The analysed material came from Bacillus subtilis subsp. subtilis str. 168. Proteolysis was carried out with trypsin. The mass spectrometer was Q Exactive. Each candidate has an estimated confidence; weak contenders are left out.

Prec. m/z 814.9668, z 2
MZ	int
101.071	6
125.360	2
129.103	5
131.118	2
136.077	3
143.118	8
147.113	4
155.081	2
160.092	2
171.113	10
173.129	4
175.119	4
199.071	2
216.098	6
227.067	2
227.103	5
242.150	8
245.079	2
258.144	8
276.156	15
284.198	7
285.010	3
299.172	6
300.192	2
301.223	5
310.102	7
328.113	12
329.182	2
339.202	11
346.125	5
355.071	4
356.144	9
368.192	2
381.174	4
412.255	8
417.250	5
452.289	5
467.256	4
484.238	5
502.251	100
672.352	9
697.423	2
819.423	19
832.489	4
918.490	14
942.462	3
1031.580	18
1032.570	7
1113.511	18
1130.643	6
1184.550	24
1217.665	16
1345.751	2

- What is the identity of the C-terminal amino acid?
  Lysine (K)

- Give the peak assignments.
  y1 +K at 147.113, y2 +E at 276.156, y4 +PE at 502.251, y6 +GI at 672.352, y7 +F at 819.423, y8 +V at 918.490, y9 +I at 1031.580, y10 +V at 1130.643, y11 +S at 1217.665, y12 +Q at 1345.751, b2 +LG at 171.113, b3 +I at 284.198, b4 +Q at 412.255, y1-H2O at 129.103, y2-H2O at 258.144, y4-H2O at 484.238, a2 at 143.118, int(QS) at 216.098, int(PE) at 227.103, int(IQ) at 242.150, int(GIQ) at 299.172, int(SVI) at 300.192, int(IQS) at 329.182, int(PEE) at 356.144, int(IVFG) at 417.250, imm Q at 101.071

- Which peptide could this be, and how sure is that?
  * LGIQSVIVFGIPEEK, confident, 99%

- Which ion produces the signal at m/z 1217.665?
  What appears at m/z 1217.665 is y11, namely the last 11 residues (SVIVFGIPEEK), charge 1+.